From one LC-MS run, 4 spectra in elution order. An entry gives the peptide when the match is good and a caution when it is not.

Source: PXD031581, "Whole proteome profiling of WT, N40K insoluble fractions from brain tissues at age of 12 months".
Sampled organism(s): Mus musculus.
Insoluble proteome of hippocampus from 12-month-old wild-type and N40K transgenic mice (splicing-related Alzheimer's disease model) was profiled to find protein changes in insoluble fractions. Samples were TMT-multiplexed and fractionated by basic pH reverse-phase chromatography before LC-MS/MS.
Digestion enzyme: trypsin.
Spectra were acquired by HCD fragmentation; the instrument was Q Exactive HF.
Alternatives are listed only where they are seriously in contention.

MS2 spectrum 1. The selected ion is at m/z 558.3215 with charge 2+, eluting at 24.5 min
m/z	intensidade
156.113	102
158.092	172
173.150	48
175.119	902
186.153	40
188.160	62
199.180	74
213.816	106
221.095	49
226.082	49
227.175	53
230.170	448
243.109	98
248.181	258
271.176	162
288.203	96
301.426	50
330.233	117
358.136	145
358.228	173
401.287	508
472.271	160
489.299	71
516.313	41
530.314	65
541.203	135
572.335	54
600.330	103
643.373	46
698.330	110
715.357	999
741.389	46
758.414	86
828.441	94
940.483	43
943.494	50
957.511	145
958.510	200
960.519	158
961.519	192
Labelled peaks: 715.357 = b4, 175.119 = y1, 401.287 = y3, 230.170 = cleaved tag, 358.228 = b1, 158.092 = y1-17, 271.176 = y2-17, 472.271 = b2, 358.136 = int. NQD, 330.233 = a1, 698.330 = b4-17, 600.330 = b3, 243.109 = int. NQ, 288.203 = y2, 828.441 = b5, 758.414 = y6, 199.180 = int. IL-28, 572.335 = a3, 227.175 = int. IL, 741.389 = y6-17, 516.313 = y4
Peptide: [TMT6plex]-QNQDILR [probable]

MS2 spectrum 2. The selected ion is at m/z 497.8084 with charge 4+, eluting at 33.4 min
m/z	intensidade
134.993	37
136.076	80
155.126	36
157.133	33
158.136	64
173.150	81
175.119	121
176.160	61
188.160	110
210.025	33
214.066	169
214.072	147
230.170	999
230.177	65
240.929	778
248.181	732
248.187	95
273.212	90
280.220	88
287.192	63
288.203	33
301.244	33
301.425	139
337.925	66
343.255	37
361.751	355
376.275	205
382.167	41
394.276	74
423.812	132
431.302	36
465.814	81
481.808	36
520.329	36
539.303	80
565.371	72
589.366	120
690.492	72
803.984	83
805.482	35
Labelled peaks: none made
Peptide: no peptide assigned

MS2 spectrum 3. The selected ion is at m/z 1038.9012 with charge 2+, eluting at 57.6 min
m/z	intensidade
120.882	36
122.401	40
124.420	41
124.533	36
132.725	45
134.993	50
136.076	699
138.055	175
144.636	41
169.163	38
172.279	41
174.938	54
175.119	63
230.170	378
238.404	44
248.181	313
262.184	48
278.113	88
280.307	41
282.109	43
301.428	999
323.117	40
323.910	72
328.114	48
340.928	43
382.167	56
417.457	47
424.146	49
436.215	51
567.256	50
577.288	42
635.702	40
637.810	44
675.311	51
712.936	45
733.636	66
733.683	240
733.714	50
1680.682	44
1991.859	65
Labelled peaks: none made
Peptide: no reliable match

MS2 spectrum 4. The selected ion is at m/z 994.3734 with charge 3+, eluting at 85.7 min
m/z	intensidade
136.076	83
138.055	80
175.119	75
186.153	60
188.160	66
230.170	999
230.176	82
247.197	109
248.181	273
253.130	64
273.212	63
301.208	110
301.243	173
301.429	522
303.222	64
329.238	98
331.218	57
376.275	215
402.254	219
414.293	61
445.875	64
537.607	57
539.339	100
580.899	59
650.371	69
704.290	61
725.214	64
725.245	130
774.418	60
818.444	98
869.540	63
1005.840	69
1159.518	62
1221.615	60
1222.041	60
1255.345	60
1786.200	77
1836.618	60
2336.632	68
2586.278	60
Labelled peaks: none made
Peptide: unidentified